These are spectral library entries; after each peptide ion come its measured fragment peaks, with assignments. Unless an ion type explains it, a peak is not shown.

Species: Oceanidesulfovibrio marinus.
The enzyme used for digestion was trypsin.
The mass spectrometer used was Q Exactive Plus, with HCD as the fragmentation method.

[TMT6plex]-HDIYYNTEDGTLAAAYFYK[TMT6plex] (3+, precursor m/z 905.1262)
120.081=45 (imm(F))
136.075=187 (imm(Y))
216.098=55 (int. NT)
230.170=272 (intact tag)
367.228=60 (b1)
376.275=662 (y1)
482.256=144 (b2)
518.258=114 (b6++)
539.338=736 (y2)
559.776=223 (b7-H2O++)
568.782=153 (b7++)
595.339=243 (b3)
624.297=157 (b8-H2O++)
633.302=199 (b8++)
682.307=66 (b9-NH3++)
686.406=752 (y3)
690.816=246 (b9++)
710.819=55 (b10-NH3++)
719.328=243 (b10++)
758.403=308 (b4)
760.846=999 (b11-H2O++)
769.851=358 (b11++)
817.387=252 (b12-H2O++)
826.392=112 (b12++)
849.470=768 (y4)
852.903=63 (b13-H2O++)
861.913=206 (b13++)
897.431=70 (b14++)
920.507=490 (y5)
991.544=415 (y6)
1035.508=176 (b6)
1062.582=307 (y7)
1136.555=73 (b7)
1175.663=78 (y8)
1265.598=92 (b8)
1380.629=64 (b9)
1520.679=48 (b11-H2O)
Conf.: 99%